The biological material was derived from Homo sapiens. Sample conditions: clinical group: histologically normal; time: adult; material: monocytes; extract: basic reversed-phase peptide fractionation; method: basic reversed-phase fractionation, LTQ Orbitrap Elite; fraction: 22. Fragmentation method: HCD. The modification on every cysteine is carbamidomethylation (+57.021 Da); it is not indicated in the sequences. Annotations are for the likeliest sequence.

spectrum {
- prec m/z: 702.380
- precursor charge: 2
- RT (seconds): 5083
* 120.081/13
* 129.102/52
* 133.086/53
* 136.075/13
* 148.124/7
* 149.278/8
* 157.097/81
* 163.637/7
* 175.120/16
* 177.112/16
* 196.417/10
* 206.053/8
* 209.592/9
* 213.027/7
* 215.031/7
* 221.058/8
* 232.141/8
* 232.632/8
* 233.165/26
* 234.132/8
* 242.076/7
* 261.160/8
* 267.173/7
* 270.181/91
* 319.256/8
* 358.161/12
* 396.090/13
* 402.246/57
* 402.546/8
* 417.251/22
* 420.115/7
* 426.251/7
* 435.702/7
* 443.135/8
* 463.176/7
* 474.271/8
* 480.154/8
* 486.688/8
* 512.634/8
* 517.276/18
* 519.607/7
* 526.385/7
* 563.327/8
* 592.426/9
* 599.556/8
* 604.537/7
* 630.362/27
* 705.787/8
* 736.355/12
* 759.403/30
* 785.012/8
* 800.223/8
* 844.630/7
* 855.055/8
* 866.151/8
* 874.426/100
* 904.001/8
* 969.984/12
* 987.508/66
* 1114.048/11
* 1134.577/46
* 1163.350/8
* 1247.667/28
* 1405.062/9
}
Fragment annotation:
175.12: y1
232.14: y2
402.25: y4
517.28: y5
630.36: y6
759.40: y7
874.43: y8
987.51: y9
1134.58: y10
1247.67: y11
157.10: b1
270.18: b2
417.25: b3
129.10: a1
233.17: int LF-CO
261.16: int LF
358.16: int IDE
120.08: imm. F
Putative IDs:
1) [Carbamyl]-ILFIDEIDAVGR	99%
Modified residues: carbamylation on the N-terminus | Formula: C63H102N16O20 | Monoisotopic mass: 1402.7456 Da | Intensity explained: 62% | Protein match: Mitochondrial inner membrane m-AAA protease component AFG3L2 (AFG3L2, Q9Y4W6) | Organism: Homo sapiens | Neutral mass: 1402.745 Da